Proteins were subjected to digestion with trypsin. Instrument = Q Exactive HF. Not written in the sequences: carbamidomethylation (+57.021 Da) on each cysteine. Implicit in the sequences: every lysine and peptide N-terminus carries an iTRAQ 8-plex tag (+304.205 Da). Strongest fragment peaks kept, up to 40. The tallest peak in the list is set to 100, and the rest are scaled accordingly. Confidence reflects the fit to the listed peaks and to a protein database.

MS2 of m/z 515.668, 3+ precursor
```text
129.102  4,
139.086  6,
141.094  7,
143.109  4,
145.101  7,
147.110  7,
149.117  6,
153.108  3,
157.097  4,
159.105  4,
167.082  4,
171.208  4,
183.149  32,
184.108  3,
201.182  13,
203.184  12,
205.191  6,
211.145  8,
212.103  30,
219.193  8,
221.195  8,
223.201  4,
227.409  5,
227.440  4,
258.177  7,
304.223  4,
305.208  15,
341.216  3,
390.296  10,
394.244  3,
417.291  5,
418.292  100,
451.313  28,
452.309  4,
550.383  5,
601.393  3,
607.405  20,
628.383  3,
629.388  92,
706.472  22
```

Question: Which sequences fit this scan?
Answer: {"IPNPIVGVK": "confident, 99%"}

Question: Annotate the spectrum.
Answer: 418.292 [b1] | 629.388 [b3] | 212.103 [PN internal] | 451.313 [y1] | 706.472 [y4] | 607.405 [y3] | 390.296 [a1] | 550.383 [y2] | 129.102 [VG-CO internal] | 157.097 [VG internal] | 184.108 [PN-CO internal] | 601.393 [a3]

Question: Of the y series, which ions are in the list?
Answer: y1, y2, y3 and y4.